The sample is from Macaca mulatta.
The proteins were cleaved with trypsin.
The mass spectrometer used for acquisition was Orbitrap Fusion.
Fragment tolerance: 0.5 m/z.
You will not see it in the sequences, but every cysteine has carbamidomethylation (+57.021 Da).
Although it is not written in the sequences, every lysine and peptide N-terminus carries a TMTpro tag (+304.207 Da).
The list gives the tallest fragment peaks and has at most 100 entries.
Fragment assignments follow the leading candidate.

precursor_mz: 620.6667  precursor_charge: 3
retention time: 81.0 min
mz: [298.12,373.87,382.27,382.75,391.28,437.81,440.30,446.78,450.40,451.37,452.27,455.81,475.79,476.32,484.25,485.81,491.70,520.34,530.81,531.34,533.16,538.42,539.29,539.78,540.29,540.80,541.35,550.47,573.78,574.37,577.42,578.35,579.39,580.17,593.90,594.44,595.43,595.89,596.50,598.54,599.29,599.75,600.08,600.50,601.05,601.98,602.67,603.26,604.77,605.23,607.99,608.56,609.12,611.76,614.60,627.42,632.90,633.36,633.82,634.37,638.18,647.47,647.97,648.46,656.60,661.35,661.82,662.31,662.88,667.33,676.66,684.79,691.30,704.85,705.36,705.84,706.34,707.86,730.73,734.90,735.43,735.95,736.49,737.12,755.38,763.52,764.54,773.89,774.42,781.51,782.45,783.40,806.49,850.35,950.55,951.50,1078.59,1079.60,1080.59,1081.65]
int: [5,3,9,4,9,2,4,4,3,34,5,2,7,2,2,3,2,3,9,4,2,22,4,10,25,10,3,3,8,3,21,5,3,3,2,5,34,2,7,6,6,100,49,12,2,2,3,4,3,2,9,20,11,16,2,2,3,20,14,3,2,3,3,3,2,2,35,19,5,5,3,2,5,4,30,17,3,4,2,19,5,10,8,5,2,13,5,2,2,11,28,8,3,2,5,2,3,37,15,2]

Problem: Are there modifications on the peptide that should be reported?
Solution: Negative.

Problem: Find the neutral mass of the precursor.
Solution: 1858.978 Da. Working: subtract the proton mass 1.00728 from the m/z, then multiply by 3.

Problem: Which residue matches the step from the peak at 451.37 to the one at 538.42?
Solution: Subtraction gives 87.05, which matches the residue mass of serine (S) (87.03).

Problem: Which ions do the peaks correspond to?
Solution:
y1 +K 451.37
y2 +S 538.42
y3 +G 595.43
y4 +W 781.51
y4²⁺ 391.28
y5²⁺ +E 455.81
y7 +PA 1078.59
y7²⁺ 539.78
b3 +TNF 667.33
b4 +D 782.45
b6 +PA 950.55
b7 +E 1079.60
b8²⁺ +W 633.36
b9²⁺ +G 661.82
b10²⁺ +S 705.36
y3-H2O 577.42
y4-H2O 763.52
y7-H2O²⁺ 530.81
y1+i 452.27
y2+i 539.29
y4-H2O+i 764.54
b4+i 783.40
b6+i 951.50
b7+i 1080.59

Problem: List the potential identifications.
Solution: TNFDPAEWGSK
ID confidence: 99%

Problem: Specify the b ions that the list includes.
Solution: b3, b4, b6, b7, b8, b9 and b10.